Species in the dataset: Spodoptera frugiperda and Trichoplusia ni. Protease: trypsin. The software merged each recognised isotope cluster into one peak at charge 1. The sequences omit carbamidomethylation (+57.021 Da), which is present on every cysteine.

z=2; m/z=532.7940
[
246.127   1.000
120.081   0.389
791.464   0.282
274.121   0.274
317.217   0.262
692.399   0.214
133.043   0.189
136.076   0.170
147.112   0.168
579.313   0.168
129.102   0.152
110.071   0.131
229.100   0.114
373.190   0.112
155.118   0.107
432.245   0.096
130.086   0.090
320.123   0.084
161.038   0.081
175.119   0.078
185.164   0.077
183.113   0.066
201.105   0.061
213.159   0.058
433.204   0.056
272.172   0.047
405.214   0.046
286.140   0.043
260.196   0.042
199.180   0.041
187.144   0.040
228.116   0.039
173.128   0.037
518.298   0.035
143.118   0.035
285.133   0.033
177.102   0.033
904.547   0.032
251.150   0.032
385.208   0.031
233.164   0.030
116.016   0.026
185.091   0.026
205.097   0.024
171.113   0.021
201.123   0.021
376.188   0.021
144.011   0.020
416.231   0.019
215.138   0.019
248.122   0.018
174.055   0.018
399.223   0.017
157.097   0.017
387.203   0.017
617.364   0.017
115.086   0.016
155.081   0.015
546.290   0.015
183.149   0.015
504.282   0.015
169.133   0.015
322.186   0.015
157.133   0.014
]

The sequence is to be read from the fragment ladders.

The 2+ precursor at m/z 532.7940 corresponds to a neutral mass of 1063.573 Da.

y series, read from the C-terminus, starting from water plus a proton (19.018):
y1 147.112: +128.094 = K
y2 260.196: +113.084 = L/I
y3 317.217: +57.021 = G
y4 432.245: +115.028 = D
y5 579.313: +147.068 = F
y6 692.399: +113.086 = L/I
y7 791.464: +99.065 = V
y8 904.547: +113.083 = L/I
From the last y ion up to MH+: 160.03 = C(+57.02)

In the b series, reading runs from the N-terminus and begins at a proton (1.007):
b2 274.121: +273.114 = a gap that fits C(+57.02) + L/I, or S + W (order open)
b3 373.190: +99.069 = V

The matching peptide is CLVLFDGLK; 1063.574 Da is its calculated mass. Telling L from I takes more than these masses.

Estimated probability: 99%
Annotation:
imm F	120.081
y1-18	129.102
y1-17	130.086
a1	133.043
internal GL-28	143.118
y1	147.112
internal GL	171.113
internal LV-28	185.164
internal LV	213.159
a2	246.127
y2	260.196
b2	274.121
internal DGL	286.140
y3	317.217
internal FDG	320.123
b3	373.190
internal LFD	376.188
y4	432.245
internal LFDG	433.204
y5	579.313
y6	692.399
y7	791.464
y8	904.547